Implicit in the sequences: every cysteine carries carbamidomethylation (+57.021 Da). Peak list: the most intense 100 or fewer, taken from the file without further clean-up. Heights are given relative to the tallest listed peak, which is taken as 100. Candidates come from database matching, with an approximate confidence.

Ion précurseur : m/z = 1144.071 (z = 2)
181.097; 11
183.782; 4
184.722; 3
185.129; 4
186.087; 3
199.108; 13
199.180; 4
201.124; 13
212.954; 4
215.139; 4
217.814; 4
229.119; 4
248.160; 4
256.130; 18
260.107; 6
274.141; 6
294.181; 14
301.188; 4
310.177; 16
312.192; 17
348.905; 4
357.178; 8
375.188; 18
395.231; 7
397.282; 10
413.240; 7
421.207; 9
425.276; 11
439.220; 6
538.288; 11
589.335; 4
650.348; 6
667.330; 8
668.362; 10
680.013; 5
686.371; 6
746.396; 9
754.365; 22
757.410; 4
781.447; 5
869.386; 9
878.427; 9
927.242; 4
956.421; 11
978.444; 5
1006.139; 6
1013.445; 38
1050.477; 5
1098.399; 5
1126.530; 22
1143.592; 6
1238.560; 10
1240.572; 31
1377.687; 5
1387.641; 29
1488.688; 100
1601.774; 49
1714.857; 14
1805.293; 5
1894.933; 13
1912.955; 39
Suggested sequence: SSVTPTLITFNLGSDSEVEYK - confident, 99%
Monoisotopic mass: 2286.1267 Da | Share of listed intensity explained: 80% | Cleavages seen: 16 of 20 | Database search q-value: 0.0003 | Protein: Protein DOP1 (DOP1, Q03921) | Location: 1462-1482 | Neutral mass: 2286.127 Da | Residues whose order the peaks leave open: S1-V3, P5-T6, Y20-K21
Annotation: 310.177 y2, 439.220 y3, 538.288 y4, 667.330 y5, 754.365 y6, 869.386 y7, 956.421 y8, 1013.445 y9, 1126.530 y10, 1240.572 y11, 1387.641 y12, 1488.688 y13, 1601.774 y14, 1714.857 y15, 1912.955 y17, 274.141 b3, 375.188 b4, 686.371 b7, 421.207 y3-18, 1894.933 y17-18, 256.130 b3-18, 357.178 b4-18, 668.362 b7-18, 781.447 b8-18, 181.097 internal-TP-18, 199.108 internal-TP, 201.124 internal-VT, 215.139 internal-TL, 229.119 internal-EV, 294.181 internal-PTL-18, 312.192 internal-PTL, 413.240 internal-TPTL, 425.276 internal-PTLI

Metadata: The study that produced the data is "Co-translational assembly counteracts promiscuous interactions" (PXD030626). Organism: Saccharomyces cerevisiae. Experimental condition: material: affinity pull-down eluate. The peptides come from proteins digested with trypsin. The peptides were measured on Orbitrap Fusion Lumos. Fragment m/z values are singly charged equivalents where a charge could be assigned, and as recorded otherwise.